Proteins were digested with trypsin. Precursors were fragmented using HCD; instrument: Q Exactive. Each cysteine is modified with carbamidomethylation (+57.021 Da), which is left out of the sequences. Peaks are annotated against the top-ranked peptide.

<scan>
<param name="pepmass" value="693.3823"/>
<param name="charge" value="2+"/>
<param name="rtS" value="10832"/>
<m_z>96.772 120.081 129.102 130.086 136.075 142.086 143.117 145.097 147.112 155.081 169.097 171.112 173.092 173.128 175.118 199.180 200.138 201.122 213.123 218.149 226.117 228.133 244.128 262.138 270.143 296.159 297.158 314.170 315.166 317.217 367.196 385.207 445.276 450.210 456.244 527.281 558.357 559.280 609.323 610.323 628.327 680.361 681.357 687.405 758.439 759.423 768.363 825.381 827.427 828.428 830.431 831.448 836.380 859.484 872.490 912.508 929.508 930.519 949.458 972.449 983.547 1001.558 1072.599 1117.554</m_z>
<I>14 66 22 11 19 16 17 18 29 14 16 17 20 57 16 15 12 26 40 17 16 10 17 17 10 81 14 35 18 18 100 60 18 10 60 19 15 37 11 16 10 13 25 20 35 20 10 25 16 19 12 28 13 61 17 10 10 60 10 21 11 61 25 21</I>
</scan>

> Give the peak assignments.
* 147.11 = y1 +K
* 218.15 = y2 +A
* 317.22 = y3 +V
* 445.28 = y4 +Q
* 558.36 = y5 +L
* 687.41 = y6 +E
* 758.44 = y7 +A
* 859.48 = y8 +T
* 930.52 = y9 +A
* 1001.56 = y10 +A
* 1072.60 = y11 +A
* 142.09 = b1 +(ac)-V
* 213.12 = b2 +A
* 314.17 = b3 +T
* 385.21 = b4 +A
* 456.24 = b5 +A
* 527.28 = b6 +A
* 628.33 = b7 +T
* 129.10 = y1-H2O
* 130.09 = y1-NH3
* 200.14 = y2-H2O
* 201.12 = y2-NH3
* 912.51 = y9-H2O
* 983.55 = y10-H2O
* 296.16 = b3-H2O
* 367.20 = b4-H2O
* 610.32 = b7-H2O
* 681.36 = b8-H2O
* 143.12 = VA-CO internal
* 145.10 = AT-CO internal
* 155.08 = AT-H2O internal
* 171.11 = VA internal
* 173.09 = AT internal
* 226.12 = ATA-H2O internal
* 228.13 = QV internal
* 244.13 = ATA internal

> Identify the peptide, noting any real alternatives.
(ac)-VATAAATAELQVAK
Match confidence: 99%
Other possibilities: -
Likely interfering peptide: SLNNQFASFIDK, charge 2, m/z 692.35; its peaks: y2 262.14, b3 315.17, y5 609.32, y6 680.36, y7 827.43